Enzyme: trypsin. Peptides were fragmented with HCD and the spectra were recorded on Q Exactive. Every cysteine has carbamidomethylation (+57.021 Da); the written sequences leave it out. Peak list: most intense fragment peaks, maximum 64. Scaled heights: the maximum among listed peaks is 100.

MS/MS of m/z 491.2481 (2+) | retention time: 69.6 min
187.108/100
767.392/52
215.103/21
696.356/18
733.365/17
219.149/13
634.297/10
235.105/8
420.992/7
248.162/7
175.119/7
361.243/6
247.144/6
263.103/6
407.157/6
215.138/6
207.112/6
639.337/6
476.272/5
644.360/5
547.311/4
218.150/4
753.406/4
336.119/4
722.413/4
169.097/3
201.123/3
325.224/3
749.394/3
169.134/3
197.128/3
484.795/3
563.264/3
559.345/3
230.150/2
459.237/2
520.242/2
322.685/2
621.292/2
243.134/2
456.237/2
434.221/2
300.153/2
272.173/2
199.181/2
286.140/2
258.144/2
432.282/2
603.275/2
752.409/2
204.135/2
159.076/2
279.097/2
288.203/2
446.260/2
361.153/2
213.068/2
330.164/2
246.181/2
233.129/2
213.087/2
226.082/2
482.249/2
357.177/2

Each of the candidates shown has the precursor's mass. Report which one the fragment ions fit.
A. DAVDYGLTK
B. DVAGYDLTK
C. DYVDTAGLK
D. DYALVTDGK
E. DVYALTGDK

Answer: B
How many b and y ions does each candidate match? 4 for A, 8 for B, 1 for C, 2 for D and 2 for E.

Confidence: 99%
Marked peaks: 187.11: a2, 767.39: y7, 215.10: b2, 696.36: y6, 248.16: y2, 361.24: y3, 407.16: internal AGYD, 215.14: internal LT, 639.34: y5, 476.27: y4, 336.12: internal GYD, 197.13: internal LT-H2O, 230.15: y2-H2O, 286.14: b3, 258.14: a3, 279.10: internal YD, 330.16: internal DLT, 482.25: prec-H2O++